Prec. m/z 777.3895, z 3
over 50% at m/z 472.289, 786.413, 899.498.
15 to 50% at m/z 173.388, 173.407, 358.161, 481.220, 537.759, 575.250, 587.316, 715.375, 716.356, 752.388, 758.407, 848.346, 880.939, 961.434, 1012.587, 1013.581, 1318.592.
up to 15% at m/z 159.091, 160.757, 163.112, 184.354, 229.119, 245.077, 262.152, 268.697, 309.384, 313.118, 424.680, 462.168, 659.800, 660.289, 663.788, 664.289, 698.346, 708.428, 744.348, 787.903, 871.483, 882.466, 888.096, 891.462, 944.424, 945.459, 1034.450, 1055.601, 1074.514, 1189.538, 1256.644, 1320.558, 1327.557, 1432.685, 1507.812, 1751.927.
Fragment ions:
  262.152 y2
  472.289 y4
  587.316 y5
  715.375 y6
  786.413 y7
  899.498 y8
  1012.587 y9
  1256.644 y11
  462.168 b4
  575.250 b5
  848.346 b8
  961.434 b9
  1074.514 b10
  1189.538 b11
  1318.592 b12
  698.346 y6-NH3
  882.466 y8-NH3
  229.119 int(LD)
  245.077 int(DE)
  358.161 int(LDE)
ID: M[+15.9949]ADQISDAILDEILAQDPISR
Posterior probability: 99%
Mods: oxidation on M1 | Molecular formula: C98H164N26O37S | Matched intensity: 55% | Cleavages seen: 13 of 20 | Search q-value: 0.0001 | Protein match: S-adenosylmethionine synthase (metK, A0A0D8FST6) | Species: Ferrimicrobium acidiphilum | Precursor neutral mass: 2329.147 Da

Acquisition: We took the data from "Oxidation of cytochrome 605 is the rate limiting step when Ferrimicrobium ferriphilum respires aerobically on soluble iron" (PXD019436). The sample was obtained from Ferrimicrobium acidiphilum DSM 19497. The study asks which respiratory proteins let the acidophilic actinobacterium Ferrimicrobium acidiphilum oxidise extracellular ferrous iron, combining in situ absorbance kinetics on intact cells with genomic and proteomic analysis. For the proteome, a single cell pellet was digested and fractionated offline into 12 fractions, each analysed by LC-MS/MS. The sample: run type: fraction series; strain: DSM 19497; material: cells; fraction: basic reverse phase fraction 09. Proteins were proteolysed with trypsin. Spectra were recorded on Orbitrap Fusion using HCD fragmentation.